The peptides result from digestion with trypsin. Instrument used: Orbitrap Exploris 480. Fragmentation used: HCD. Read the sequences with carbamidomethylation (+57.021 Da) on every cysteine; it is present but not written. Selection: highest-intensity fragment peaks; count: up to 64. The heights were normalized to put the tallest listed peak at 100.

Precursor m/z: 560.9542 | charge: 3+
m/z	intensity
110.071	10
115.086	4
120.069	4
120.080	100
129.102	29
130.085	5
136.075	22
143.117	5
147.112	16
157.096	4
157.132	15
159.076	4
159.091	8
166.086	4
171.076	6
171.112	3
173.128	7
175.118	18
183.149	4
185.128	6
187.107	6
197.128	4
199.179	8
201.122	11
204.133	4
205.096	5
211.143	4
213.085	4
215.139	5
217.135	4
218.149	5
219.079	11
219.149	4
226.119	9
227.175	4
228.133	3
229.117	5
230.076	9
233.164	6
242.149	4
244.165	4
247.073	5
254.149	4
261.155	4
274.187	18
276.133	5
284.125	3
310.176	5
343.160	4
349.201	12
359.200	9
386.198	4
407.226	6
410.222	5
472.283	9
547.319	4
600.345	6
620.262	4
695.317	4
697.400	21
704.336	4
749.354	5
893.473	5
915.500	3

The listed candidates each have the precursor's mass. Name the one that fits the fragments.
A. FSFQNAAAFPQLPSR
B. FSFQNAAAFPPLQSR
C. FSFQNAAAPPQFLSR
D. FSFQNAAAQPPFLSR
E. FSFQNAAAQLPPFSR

FSFQNAAAFPQLPSR, option A.

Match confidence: very strong, 99%
Peak identities: F immonium (120.080) | y1 (175.118) | y4-NH3^2+ (228.133) | y6^2+ (349.201) | y3 (359.200) | y4 (472.283) | y5 (600.345) | b6 (695.317) | y6 (697.400) | y8 (915.500)